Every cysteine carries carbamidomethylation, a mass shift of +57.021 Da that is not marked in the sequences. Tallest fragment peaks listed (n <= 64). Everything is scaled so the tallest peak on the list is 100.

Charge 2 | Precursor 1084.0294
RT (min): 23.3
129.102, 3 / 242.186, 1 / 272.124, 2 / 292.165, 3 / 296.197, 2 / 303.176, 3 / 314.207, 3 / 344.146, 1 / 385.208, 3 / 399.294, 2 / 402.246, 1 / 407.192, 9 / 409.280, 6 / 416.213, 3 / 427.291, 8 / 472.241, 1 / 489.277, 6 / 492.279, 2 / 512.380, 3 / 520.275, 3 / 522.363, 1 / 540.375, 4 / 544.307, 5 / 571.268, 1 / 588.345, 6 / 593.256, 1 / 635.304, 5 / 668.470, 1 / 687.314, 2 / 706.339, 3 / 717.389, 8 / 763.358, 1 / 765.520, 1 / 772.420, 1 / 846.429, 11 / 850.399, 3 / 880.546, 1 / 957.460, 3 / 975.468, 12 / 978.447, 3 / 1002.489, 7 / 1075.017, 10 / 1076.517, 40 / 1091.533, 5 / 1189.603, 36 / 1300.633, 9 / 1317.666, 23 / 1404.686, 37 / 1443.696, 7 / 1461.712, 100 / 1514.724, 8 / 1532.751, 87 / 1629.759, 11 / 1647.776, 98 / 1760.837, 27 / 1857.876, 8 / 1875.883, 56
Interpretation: YKDIDAGSQLTEEEVSVAGR - 0.99
Monoisotopic mass: 2166.0441 Da
Precursor mass error: +0.1 ppm
Bond coverage: 17 of 19
Protein match: Lysine--tRNA ligase (PPAR00522_LOCUS17326, A0A7S0YMZ5)
Peak annotations:
- 292.165: b2
- 303.176: y3
- 344.146: internal DID
- 402.246: y4
- 407.192: b3
- 472.241: internal KDID
- 489.277: y5
- 492.279: a4
- 520.275: b4
- 588.345: y6
- 635.304: b5
- 706.339: b6
- 717.389: y7
- 763.358: b7
- 846.429: y8
- 850.399: b8
- 957.460: y9-H2O
- 975.468: y9
- 978.447: b9
- 1002.489: y19(2+)
- 1075.017: parent-H2O(2+)
- 1076.517: y10
- 1091.533: b10
- 1189.603: y11
- 1300.633: y12-NH3
- 1317.666: y12
- 1404.686: y13
- 1443.696: y14-H2O
- 1461.712: y14
- 1514.724: y15-H2O
- 1532.751: y15
- 1629.759: y16-H2O
- 1647.776: y16
- 1857.876: y18-H2O
- 1875.883: y18

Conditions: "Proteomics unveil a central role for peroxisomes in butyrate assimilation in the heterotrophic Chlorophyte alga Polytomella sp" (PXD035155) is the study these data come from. The sample analysed here came from Polytomella sp. SAG 198.80. Conditions of this sample: strain: SAG 198.80; material: cells; medium: HAP medium with acetate (1 gC/L); time: exponential growth phase. Proteins were proteolysed with trypsin. The instrument used was Q Exactive HF.